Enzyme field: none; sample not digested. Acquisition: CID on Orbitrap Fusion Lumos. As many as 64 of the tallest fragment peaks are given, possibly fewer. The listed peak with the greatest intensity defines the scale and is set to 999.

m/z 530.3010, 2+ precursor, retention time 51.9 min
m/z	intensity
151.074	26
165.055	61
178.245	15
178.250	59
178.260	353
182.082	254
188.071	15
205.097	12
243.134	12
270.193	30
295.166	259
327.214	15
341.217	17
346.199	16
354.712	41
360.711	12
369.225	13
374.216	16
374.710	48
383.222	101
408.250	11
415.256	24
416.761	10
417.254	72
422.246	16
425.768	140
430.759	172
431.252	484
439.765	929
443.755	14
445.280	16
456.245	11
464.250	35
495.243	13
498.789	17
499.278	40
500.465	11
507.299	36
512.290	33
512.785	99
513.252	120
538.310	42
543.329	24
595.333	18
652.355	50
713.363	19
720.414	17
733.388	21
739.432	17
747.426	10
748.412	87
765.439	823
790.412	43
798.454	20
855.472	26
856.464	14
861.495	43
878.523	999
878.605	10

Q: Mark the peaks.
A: {"y1": 182.082, "y2": 295.166, "y3": 408.250, "y7": 733.388, "y8": 790.412, "b2": 270.193, "b3": 327.214, "b5": 538.310, "b6": 595.333, "b7": 652.355, "b8": 765.439, "b8 2+": 383.222, "b9": 878.523, "b9 2+": 439.765, "b8-H2O": 747.426, "b8-NH3": 748.412, "b8-H2O 2+": 374.216, "b8-NH3 2+": 374.710, "b9-NH3": 861.495, "b9-H2O 2+": 430.759, "b9-NH3 2+": 431.252, "internal-GGLL": 341.217}

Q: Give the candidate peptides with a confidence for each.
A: RLGPNGGLLY
Confidence: near certain

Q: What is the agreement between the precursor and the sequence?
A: Calculated m/z: 530.3009; error: +0.2 ppm.

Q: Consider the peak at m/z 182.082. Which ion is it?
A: For m/z 182.082, the assignment is y1: the last residue (Y), charge 1+.

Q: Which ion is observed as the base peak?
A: At m/z 878.523 the ion is b9, which denotes the first 9 residues (RLGPNGGLL), charge 1+.